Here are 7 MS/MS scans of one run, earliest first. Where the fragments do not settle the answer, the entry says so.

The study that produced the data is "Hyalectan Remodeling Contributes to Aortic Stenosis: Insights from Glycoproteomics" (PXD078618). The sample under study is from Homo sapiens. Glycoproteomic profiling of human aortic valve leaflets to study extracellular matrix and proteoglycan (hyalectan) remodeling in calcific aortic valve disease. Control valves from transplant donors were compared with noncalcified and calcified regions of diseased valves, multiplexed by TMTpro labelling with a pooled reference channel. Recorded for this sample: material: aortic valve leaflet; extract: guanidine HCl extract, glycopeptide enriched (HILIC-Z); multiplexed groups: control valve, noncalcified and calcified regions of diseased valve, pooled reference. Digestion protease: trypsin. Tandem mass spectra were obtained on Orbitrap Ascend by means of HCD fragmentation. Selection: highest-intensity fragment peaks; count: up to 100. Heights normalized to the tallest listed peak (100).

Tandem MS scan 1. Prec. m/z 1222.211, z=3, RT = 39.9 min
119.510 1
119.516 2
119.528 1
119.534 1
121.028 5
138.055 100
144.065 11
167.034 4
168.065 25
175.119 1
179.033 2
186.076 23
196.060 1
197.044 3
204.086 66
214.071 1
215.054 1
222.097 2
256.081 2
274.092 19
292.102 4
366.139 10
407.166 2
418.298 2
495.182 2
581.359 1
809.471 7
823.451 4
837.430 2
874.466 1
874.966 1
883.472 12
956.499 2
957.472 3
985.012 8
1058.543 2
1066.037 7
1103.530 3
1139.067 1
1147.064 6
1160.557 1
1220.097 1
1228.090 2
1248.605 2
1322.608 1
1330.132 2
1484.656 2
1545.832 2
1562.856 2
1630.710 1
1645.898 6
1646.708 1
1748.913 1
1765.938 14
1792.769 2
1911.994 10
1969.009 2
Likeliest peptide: [+304.2071]-LYLDHNN[+2100.7615]LTR isolated at M+1
Probability correct: 0.90
Other candidates: none
Modified residues: a TMTpro tag on the N-terminus and an N-glycan of composition HexNAc5Hex4Fuc1NeuAc1 on N7
Chemical formula: C144[13C]7H244N24[15N]2O77
Theoretical neutral mass: 3662.6152 Da
Protein match: Fibromodulin (FMOD, Q06828)
Precursor neutral mass: 3663.611 Da (M+1 peak)
Matched peaks: oxonium HexNAc fragment 138.055 | oxonium HexNAc fragment 144.065 | oxonium HexNAc-2H2O 168.065 | y1 175.119 | oxonium HexNAc-H2O 186.076 | oxonium HexNAc 204.086 | oxonium NeuAc-H2O 274.092 | oxonium NeuAc 292.102 | oxonium HexHexNAc 366.139 | b1 418.298 | b2 581.359 | b4 809.471 | Y1 2+ 883.472 | Y1+Fuc 2+ 956.499 | Y2 2+ 985.012 | Y3 2+ 1066.037 | Y4 2+ 1147.064 | Y5 2+ 1228.090 | Y0 1562.856 | Y1 1765.938 | Y1+Fuc 1911.994 | Y2 1969.009

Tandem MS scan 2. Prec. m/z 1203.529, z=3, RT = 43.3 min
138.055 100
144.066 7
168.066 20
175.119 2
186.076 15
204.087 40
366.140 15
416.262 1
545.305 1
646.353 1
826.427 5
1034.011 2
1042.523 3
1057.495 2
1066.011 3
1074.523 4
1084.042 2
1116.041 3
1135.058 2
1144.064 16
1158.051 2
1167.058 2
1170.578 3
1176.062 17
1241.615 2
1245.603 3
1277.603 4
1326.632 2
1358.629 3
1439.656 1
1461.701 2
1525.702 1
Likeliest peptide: [+304.2071]-GTFTDC[+57.0215]ALAN[+1460.5288]M[+15.9949]TEQIR
Probability correct: 0.90
Other candidates: none
Modified residues: a TMTpro tag on the N-terminus, carbamidomethylation on C6, an N-glycan of composition HexNAc4Hex4 on N10 and oxidation on M11
Chemical formula: C139[13C]7H239N27[15N]2O71S2
Theoretical neutral mass: 3607.5600 Da
Protein match: Collagen alpha-2(VI) chain (COL6A2, P12110)
Precursor neutral mass: 3607.565 Da
Matched peaks: oxonium HexNAc fragment 138.055 | oxonium HexNAc fragment 144.066 | oxonium HexNAc-2H2O 168.066 | y1 175.119 | oxonium HexNAc-H2O 186.076 | oxonium HexNAc 204.087 | oxonium HexHexNAc 366.140 | y3 416.262 | y4 545.305 | y5 646.353 | b5 826.427 | b7 1057.495 | y9-NH3 1074.523 | b8 1170.578 | Y1 2+ 1176.062 | b9 1241.615 | Y2 2+ 1277.603 | Y3 2+ 1358.629 | Y4 2+ 1439.656

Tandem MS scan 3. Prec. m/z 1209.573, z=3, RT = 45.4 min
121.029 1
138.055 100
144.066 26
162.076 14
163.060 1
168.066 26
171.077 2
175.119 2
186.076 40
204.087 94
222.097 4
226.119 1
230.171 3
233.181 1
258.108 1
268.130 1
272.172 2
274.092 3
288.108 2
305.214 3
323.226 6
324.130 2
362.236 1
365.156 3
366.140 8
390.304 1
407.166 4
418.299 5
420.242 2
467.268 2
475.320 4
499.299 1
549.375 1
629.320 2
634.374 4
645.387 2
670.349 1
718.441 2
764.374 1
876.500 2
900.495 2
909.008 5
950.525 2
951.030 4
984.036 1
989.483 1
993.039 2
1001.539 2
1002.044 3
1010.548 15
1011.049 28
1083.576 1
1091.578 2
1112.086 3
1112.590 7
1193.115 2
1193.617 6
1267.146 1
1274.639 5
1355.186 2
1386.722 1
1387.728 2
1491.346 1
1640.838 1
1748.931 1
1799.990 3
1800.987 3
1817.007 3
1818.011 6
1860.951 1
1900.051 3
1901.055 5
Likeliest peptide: [+304.2071]-ITDIENGSLANIPR carrying about 1810 Da of N-glycan of unsettled composition
Probability correct: 0.90
Other candidates: none
Precursor neutral mass: 3625.697 Da
Matched peaks: oxonium HexNAc fragment 138.055 | oxonium HexNAc fragment 144.066 | oxonium HexNAc-2H2O 168.066 | y1 175.119 | oxonium HexNAc-H2O 186.076 | oxonium HexNAc 204.087 | y2 272.172 | tag ion 305.214 | oxonium HexHexNAc 366.140 | a1 390.304 | b1 418.299 | y4 499.299 | b3 634.374 | b5 876.500 | Y0 2+ 909.008 | Y1 2+ 1010.548 | Y1 2+ isotope 1011.049 | Y1+Fuc 2+ 1083.576 | Y2 2+ 1112.086 | Y2 2+ isotope 1112.590 | Y3 2+ 1193.115 | Y0 1817.007 | Y0 isotope 1818.011

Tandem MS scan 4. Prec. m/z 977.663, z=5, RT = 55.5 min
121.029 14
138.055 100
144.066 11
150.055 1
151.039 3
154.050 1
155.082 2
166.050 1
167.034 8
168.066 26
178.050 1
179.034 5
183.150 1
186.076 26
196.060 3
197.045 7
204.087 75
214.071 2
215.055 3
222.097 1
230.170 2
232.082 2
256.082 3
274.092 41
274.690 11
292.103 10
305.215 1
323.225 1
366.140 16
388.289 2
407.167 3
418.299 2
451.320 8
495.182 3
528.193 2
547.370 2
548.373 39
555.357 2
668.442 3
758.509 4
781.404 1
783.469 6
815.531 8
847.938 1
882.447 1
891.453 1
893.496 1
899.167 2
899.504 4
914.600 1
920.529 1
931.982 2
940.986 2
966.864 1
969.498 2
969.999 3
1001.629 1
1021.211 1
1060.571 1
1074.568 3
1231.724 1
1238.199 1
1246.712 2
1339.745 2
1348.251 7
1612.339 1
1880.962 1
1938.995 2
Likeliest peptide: no reliable match
Precursor neutral mass: 4883.279 Da

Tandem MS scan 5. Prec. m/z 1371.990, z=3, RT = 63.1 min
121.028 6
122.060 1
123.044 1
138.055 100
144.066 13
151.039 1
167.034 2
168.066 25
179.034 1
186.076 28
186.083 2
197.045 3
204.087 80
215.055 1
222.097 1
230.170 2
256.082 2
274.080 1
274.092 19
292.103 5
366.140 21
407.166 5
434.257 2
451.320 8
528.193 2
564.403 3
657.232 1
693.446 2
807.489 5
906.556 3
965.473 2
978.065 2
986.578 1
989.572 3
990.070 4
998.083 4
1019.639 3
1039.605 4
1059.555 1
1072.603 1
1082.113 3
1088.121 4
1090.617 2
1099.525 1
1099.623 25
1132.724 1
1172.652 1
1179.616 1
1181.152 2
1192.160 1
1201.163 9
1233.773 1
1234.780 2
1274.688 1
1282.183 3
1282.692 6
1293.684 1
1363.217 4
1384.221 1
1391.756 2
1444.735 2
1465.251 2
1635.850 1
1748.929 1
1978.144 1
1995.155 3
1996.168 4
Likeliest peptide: [+304.2071]-EVNDTLLVNELK[+304.2071] carrying about 2118 Da of N-glycan of unsettled composition, taking the precursor as the M+1 isotope peak
Probability correct: 0.90
Other candidates: none
Precursor neutral mass: 4112.948 Da
Matched peaks: oxonium HexNAc fragment 138.055 | oxonium HexNAc fragment 144.066 | oxonium HexNAc-2H2O 168.066 | oxonium HexNAc-H2O 186.076 | oxonium HexNAc 204.087 | oxonium HexHexNAc 366.140 | b1 434.257 | y1 451.320 | oxonium Hex2HexNAc 528.193 | y2 564.403 | y3 693.446 | y4 807.489 | y5 906.556 | Y0 2+ 998.083 | y6 1019.639 | Y1 2+ 1099.623 | y7 1132.724 | Y1+Fuc 2+ 1172.652 | Y2 2+ 1201.163 | y8 1233.773 | Y3 2+ 1282.183 | Y3 2+ isotope 1282.692 | Y4 2+ 1363.217 | Y0 1995.155 | Y0 isotope 1996.168

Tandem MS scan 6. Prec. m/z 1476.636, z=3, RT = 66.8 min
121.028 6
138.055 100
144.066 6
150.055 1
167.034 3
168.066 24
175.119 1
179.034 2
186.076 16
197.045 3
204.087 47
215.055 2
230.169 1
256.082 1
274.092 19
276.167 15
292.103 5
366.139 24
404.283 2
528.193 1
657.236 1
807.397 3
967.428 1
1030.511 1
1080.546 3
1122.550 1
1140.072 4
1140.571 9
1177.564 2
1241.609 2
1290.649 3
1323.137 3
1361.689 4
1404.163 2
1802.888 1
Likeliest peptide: [+304.2071]-VC[+57.0215]QDC[+57.0215]PLLAPLNDTR with an N-glycan of about 2352 Da, composition not settled
Probability correct: 0.90
Other candidates: none
Precursor neutral mass: 4426.886 Da
Matched peaks: oxonium HexNAc fragment 138.055 | oxonium HexNAc fragment 144.066 | oxonium HexNAc-2H2O 168.066 | y1 175.119 | oxonium HexNAc-H2O 186.076 | oxonium HexNAc 204.087 | oxonium NeuAc-H2O 274.092 | y2 276.167 | oxonium NeuAc 292.103 | oxonium HexHexNAc 366.139 | b1 404.283 | oxonium Hex2HexNAc 528.193 | oxonium HexHexNAcNeuAc 657.236 | b4 807.397 | b5 967.428 | Y1 2+ 1140.072 | Y1 2+ isotope 1140.571 | b7 1177.564 | Y2 2+ 1241.609 | b8 1290.649 | b9 1361.689

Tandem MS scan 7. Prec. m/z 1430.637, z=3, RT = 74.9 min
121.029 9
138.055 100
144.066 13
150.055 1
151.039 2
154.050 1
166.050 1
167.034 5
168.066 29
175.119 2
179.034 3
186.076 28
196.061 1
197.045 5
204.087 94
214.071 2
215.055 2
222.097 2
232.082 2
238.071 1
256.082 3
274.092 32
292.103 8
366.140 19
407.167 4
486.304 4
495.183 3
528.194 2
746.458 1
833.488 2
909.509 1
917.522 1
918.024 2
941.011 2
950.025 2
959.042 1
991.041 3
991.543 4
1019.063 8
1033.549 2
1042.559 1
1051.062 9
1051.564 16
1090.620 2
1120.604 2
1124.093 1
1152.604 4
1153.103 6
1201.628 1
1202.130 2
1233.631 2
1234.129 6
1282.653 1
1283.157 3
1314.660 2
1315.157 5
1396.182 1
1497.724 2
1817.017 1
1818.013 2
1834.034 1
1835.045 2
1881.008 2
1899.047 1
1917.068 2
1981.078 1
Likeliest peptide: [+304.2071]-M[+15.9949]IEN[+2391.8569]GSLSFLPTLR
Probability correct: 0.90
Other candidates: none
Modified residues: a TMTpro tag on the N-terminus, oxidation on M1 and an N-glycan of composition HexNAc5Hex4Fuc1NeuAc2 on N4
Chemical formula: C170[13C]7H290N26[15N]2O90S
Theoretical neutral mass: 4288.8873 Da
Protein match: Biglycan (BGN, P21810)
Precursor neutral mass: 4288.889 Da
Matched peaks: oxonium HexNAc fragment 138.055 | oxonium HexNAc fragment 144.066 | oxonium HexNAc-2H2O 168.066 | y1 175.119 | oxonium HexNAc-H2O 186.076 | oxonium HexNAc 204.087 | oxonium NeuAc-H2O 274.092 | oxonium NeuAc 292.103 | oxonium HexHexNAc 366.140 | y4 486.304 | oxonium Hex2HexNAc 528.194 | y6 746.458 | y7 833.488 | Y1 2+ 1051.062 | Y1 2+ isotope 1051.564 | y10 1090.620 | Y1+Fuc 2+ 1124.093 | Y3 2+ 1233.631 | Y3 2+ isotope 1234.129 | Y4 2+ 1314.660 | Y4 2+ isotope 1315.157